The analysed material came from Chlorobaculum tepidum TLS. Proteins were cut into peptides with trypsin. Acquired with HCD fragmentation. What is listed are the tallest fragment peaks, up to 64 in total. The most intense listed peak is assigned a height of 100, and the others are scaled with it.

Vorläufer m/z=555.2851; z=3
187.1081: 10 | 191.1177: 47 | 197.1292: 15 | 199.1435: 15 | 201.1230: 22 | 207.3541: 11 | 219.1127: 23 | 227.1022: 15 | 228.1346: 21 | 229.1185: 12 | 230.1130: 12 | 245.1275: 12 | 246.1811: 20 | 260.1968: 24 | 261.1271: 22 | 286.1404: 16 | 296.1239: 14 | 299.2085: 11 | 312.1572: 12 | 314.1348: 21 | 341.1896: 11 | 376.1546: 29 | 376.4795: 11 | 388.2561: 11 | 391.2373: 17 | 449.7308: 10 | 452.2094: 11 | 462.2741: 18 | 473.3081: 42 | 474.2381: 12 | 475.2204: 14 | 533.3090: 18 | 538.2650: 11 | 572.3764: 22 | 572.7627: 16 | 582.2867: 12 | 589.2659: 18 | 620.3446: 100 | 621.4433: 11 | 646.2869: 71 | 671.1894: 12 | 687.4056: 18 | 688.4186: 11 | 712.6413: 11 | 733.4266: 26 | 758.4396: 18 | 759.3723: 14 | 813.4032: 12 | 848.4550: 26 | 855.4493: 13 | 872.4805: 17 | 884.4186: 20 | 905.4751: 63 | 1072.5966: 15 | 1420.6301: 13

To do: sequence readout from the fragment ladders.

The precursor at m/z 555.2851 with charge 3+ has a neutral mass of 1662.833 Da.

y series, C-terminal end first, starting from the mass of water plus a proton (19.018):
y2 260.1968: +241.1790 = a gap that may be K + L/I (this step gives no order)
y3 391.2373: +131.0405 = M
y4 462.2741: +71.0368 = A
y5 533.3090: +71.0349 = A
y6 620.3446: +87.0356 = S
y7 733.4266: +113.0820 = L/I
y8 848.4550: +115.0284 = D
y9 905.4751: +57.0201 = G
Mass difference, last y ion to MH+: 758.37 = a gap (residues unknown)

b ions: N-terminus first, starting mass one proton (1.007):
b2 261.1271: +260.1198 = a gap that may be L/I + M(+15.99), or P + Y (this step gives no order)
b3 376.1546: +115.0275 = D
b4 475.2204: +99.0658 = V
b(n) 589.2659: +114.0455 = maybe N, or G + G
b(n) 646.2869: +57.0210 = G
b(n) 759.3723: +113.0854 = L/I

So far the sequence reads (260.1198 Da)DV(114.0455 Da)GLGDLSAAM(241.1790 Da), with masses in place of the unread parts. Any L could be I.

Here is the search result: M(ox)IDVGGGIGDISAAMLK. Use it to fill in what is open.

260.1198 Da is M(ox)I, whose residues add up to 260.119.
114.0455 Da is GG, whose residues add up to 114.043.
241.1790 Da is LK, whose residues add up to 241.179.
The whole peptide comes to 1662.832 Da, against 1662.833 measured.

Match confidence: 99%
Peak identities: [(197.13, "b2-CH4SO"), (201.12, "IS internal"), (228.13, "GGI internal"), (229.12, "ID internal"), (230.11, "SAA internal"), (260.20, "y2"), (261.13, "b2"), (286.14, "IGD internal"), (312.16, "b3-CH4SO"), (376.15, "b3"), (391.24, "y3"), (462.27, "y4"), (475.22, "b4"), (533.31, "y5"), (582.29, "b7-CH4SO"), (589.27, "b6"), (620.34, "y6"), (646.29, "b7"), (733.43, "y7"), (759.37, "b8"), (848.46, "y8"), (905.48, "y9")]